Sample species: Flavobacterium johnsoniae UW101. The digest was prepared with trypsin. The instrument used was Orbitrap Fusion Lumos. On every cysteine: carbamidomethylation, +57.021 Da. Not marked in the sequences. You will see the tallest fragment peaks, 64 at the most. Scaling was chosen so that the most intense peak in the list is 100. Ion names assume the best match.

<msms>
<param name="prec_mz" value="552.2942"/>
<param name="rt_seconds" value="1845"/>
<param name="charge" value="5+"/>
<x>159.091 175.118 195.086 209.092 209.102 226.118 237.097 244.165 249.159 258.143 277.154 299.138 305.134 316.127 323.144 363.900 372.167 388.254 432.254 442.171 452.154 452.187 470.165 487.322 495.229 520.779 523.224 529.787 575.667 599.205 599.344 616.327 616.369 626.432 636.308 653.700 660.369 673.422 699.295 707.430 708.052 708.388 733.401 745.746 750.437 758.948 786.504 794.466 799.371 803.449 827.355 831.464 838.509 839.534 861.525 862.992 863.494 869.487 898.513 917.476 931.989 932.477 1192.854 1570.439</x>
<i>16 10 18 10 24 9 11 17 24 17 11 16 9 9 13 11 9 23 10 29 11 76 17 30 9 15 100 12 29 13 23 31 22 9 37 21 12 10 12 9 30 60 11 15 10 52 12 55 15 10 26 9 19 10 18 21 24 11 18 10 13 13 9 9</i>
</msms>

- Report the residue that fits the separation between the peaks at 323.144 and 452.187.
  For a gap of 129.043, the match is glutamate (E), with residue mass 129.043.

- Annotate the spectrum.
  b2	195.086
int(AH)	209.102
y4 2+	244.165
int(IY-CO)	249.159
int(IY)	277.154
b3-H2O	305.134
b3	323.144
y9 3+	363.900
int(YAH)	372.167
b4	452.187
y4	487.322
a5	495.229
b5	523.224
y16 3+	575.667
y17 3+	599.344
b6	636.308
y18 3+	653.700
y19 3+	708.052
y19 3+ iso1	708.388
y20 3+	745.746
y14-NH3 2+	750.437
y14 2+	758.948
y15 2+	794.466
b7	799.371
y7	839.534
y16 2+	862.992
y16 2+ iso1	863.494
y17 2+	898.513

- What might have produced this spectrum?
  HGQEAIYYAHAGAGELHLRPVLNLK
P(correct): 0.99
Could also be: none in contention

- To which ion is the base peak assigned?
  m/z 523.224 is b5: the first 5 residues (HGQEA), charge 1+.